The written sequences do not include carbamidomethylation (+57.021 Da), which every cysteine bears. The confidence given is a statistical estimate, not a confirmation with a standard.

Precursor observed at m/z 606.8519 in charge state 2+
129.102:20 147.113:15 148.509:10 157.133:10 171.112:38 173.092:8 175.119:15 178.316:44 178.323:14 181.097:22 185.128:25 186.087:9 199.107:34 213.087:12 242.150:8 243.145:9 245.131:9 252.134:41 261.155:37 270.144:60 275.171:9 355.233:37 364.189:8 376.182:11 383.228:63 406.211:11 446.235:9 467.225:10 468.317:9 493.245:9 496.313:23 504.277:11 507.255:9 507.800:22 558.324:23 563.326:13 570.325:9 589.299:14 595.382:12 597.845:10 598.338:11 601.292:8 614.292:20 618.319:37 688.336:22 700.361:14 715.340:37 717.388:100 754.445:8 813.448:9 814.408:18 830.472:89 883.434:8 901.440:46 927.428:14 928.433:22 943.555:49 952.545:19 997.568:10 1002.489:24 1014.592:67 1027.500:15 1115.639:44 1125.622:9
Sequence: PTALIVNKDNK 0.99
Modifications: none; Molecular formula: C53H93N15O17; Calculated monoisotopic mass: 1211.6874 Da; Precursor mass error: +1.5 ppm; Matched intensity: 69%; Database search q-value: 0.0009
What each peak is:
129.10 y1-H2O
147.11 y1
157.13 AL-CO internal
171.11 a2
173.09 TA internal
181.10 b2-H2O
185.13 AL internal
199.11 b2
242.15 a3
243.15 y2-H2O
252.13 b3-H2O
261.16 y2
270.14 b3
355.23 a4
376.18 y3
383.23 b4
468.32 a5
496.31 b5
504.28 y4
507.80 y9^2
558.32 y10^2
595.38 b6
597.85 precursor-H2O^2
598.34 precursor-NH3^2
601.29 y5-NH3
618.32 y5
700.36 y6-NH3
717.39 y6
813.45 y7-NH3
830.47 y7
943.56 y8
952.55 b9
997.57 y9-NH3
1014.59 y9
1115.64 y10

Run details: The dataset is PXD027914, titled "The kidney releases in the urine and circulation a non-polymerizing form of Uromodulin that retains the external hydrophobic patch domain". Sample conditions: organism: Homo sapiens; method: Orbitrap Fusion Lumos, trypsin digest, EThcD. The protease used was trypsin. Note that fragmentation was by HCD.